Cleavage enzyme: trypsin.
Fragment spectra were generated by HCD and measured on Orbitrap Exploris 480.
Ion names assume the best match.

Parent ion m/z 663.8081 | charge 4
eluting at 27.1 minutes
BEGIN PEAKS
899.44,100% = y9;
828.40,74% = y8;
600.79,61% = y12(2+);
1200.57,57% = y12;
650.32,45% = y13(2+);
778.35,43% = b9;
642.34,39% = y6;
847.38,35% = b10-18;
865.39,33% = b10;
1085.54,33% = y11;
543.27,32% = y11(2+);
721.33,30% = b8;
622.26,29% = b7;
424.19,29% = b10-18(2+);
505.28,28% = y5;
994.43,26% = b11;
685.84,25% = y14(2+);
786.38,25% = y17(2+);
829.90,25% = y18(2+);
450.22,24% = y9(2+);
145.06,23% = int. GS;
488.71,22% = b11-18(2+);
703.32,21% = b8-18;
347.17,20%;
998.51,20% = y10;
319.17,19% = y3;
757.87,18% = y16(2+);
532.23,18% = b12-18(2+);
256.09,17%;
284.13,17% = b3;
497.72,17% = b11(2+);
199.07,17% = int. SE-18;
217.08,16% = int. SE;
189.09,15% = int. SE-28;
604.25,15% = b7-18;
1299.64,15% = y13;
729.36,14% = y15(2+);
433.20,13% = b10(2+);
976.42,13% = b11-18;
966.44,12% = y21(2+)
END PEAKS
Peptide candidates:
#1 PADHGGSVGSESGGSAVDSVAGEHSVSGR (prob. 0.90)
Modified residues: none
Theoretical neutral mass: 2651.1808 Da
Precursor mass error: +8.5 ppm
Matched intensity: 97%
Neutral mass: 2651.203 Da
Peptide ends: one end was not made by the enzyme
Order not shown by the fragments: P1-D3, H4-S7, G22-E23, S25-V26, S27-R29